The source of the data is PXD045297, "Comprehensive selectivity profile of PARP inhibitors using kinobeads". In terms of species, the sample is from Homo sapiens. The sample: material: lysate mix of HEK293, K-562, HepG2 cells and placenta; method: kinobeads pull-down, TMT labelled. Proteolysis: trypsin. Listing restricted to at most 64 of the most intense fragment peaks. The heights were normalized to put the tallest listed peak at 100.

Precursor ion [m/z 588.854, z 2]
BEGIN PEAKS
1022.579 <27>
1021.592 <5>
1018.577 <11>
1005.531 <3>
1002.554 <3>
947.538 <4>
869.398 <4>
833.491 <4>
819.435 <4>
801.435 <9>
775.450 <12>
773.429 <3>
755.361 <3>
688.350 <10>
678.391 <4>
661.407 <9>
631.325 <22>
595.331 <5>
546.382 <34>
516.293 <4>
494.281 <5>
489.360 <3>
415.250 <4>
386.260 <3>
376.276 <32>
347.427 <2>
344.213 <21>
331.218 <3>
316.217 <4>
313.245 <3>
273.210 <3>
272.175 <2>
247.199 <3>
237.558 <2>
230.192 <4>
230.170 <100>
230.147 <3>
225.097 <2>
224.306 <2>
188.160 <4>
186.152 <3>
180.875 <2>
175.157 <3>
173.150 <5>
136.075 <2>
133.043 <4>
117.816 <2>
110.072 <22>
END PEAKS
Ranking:
* (+229.16)-NATDGIK(+229.16) (confident, 99%)
Explained intensity: 59%
Protein: Calcium/calmodulin-dependent protein kinase type II subunit gamma (CAMK2G, Q13555)
Organism: Homo sapiens
Precursor neutral mass: 1175.693 Da
Cleavage: one end was not made by the enzyme
Order taken from the database: none
Peak identities:
intact tag: 230.170
a1: 316.217
b1: 344.213
y1: 376.276
b2: 415.250
y2: 489.360
b3: 516.293
y3: 546.382
b4: 631.325
y4: 661.407
b5: 688.350
b6: 801.435
y6: 833.491